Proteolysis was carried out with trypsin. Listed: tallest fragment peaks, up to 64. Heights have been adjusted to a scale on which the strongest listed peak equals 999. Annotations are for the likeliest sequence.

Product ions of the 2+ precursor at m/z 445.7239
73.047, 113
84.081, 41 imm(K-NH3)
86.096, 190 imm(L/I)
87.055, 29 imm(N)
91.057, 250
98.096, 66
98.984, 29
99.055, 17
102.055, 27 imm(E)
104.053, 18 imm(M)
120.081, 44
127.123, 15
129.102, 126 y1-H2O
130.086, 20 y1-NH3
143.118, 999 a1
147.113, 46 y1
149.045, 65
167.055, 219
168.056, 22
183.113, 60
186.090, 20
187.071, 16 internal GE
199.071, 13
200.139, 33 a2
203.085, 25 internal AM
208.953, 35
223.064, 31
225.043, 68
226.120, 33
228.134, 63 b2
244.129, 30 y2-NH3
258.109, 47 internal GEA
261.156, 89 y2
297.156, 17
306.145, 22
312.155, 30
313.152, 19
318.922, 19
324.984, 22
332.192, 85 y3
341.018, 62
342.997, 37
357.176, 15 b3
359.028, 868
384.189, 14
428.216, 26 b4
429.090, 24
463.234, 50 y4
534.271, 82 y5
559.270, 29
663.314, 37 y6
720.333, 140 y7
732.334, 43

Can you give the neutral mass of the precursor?
Applying (m/z − 1.00728) × 2 yields 889.433 Da.

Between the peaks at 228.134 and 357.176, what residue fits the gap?
The distance between the peaks is 129.042, which fits the residue mass of glutamate (E), 129.043.

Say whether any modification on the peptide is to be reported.
Yes. Modification list: carbamidomethylation on the N-terminus.

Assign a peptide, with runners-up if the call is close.
[+57.0215]-LGEAMANK [0.90]

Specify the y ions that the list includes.
y1, y2, y3, y4, y5, y6 and y7.

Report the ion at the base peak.
The ion observed at m/z 143.118 is a1. It represents the first residue (L), charge 1+, minus CO.

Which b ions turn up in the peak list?
b2, b3 and b4.